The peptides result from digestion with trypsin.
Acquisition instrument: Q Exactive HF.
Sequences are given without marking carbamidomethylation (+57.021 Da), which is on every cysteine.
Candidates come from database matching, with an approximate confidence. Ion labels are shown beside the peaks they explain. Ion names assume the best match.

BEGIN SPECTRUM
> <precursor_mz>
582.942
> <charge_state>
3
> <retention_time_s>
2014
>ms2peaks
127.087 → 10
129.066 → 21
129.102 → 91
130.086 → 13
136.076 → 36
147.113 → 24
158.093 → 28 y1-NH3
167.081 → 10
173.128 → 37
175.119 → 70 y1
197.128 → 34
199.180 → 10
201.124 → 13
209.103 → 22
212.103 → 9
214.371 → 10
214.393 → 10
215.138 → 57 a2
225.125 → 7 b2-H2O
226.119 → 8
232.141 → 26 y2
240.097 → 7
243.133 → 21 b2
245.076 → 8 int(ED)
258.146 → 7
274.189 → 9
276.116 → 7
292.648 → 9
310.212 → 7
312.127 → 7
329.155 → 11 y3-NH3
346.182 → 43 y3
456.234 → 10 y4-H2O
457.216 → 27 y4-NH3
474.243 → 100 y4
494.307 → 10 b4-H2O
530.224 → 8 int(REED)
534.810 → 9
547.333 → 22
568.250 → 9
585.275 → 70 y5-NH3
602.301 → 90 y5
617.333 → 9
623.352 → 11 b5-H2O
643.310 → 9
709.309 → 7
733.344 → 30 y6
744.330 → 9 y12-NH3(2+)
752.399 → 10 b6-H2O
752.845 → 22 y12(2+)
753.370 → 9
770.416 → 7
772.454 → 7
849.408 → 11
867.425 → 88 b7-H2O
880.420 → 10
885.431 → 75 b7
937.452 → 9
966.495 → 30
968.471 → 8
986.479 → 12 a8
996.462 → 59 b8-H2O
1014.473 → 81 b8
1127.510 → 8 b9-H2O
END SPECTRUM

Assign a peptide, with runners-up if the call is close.
ELLREEDEMQQNGR (secure, 99%)

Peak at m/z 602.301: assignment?
That's y5 at m/z 602.301, in other words the last 5 residues (QQNGR), charge 1+.